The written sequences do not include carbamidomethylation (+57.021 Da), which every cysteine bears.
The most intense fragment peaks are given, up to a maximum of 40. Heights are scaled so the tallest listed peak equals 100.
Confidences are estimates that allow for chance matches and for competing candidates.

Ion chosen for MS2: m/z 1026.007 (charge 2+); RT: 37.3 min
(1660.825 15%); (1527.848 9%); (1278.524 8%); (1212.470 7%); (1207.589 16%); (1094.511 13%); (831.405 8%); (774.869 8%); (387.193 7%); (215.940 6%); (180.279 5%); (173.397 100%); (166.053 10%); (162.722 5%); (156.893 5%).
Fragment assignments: 387.193: y3, 1094.511: y9, 1660.825: y15, 1207.589: b12
Peptide call: SGVFPADAVLYSQEVTPDR (prob. 0.60)
Neutral mass: 2049.999 Da

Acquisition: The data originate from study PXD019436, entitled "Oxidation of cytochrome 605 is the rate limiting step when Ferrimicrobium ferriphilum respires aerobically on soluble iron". Sample from Ferrimicrobium acidiphilum DSM 19497. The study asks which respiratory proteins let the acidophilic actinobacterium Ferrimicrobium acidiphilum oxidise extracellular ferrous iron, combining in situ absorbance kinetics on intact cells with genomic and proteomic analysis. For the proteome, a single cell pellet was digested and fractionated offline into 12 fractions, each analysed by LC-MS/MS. Recorded for this sample: run type: fraction series; strain: DSM 19497; material: cells; fraction: basic reverse phase fraction 09. enzyme=trypsin. Acquired on Orbitrap Fusion with HCD.